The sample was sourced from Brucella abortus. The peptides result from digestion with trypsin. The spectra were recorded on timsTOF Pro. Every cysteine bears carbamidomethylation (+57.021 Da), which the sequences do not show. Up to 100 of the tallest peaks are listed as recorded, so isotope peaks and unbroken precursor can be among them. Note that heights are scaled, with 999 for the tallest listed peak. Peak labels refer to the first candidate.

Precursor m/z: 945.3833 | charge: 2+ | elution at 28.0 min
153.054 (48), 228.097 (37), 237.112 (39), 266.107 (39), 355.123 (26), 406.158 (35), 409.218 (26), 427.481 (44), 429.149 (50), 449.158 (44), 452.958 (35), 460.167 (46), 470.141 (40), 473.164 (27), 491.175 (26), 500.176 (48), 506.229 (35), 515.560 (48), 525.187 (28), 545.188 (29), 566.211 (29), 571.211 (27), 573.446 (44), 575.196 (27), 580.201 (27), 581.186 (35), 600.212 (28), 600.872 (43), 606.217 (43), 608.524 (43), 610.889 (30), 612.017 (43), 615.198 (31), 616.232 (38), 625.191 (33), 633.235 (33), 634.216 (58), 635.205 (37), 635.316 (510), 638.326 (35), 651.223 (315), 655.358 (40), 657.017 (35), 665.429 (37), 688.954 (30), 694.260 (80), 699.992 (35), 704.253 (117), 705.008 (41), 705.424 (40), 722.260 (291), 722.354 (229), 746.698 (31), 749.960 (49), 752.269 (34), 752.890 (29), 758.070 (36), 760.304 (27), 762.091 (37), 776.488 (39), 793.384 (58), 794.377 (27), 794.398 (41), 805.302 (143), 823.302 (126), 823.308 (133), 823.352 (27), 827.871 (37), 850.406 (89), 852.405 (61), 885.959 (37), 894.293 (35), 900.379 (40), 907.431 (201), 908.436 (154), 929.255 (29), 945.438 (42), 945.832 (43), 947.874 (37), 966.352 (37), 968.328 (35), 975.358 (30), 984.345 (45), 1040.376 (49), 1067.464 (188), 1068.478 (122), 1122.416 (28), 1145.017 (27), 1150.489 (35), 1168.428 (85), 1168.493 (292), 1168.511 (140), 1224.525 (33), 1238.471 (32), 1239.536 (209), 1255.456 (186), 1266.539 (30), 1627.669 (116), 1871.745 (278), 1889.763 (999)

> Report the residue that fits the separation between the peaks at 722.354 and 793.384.
Measured gap 71.030 versus residue mass 71.037: a match to alanine (A).

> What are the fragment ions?
409.218 → y3 +SFR
635.316 → y5 +PE
722.354 → y6 +S
793.384 → y7 +A
850.406 → y8 +G
907.431 → y9 +G
1067.464 → y10 +C
1168.511 → y11 +T
1239.536 → y12 +A
1627.669 → y16
580.201 → b5
651.223 → b6 +A
722.260 → b7 +A
823.308 → b8 +T
1040.376 → b10 +CG
1168.428 → b12 +GA
1255.456 → b13 +S
1150.489 → y11-H2O
704.253 → b7-H2O
805.302 → b8-H2O
1889.763 → p
908.436 → y9 13C

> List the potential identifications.
#1 DFSDDAATCGGASPESFR | firm

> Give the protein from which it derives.
DUF1176 domain-containing protein (BruAb1_1498, Q57C08), residues 190 to 207.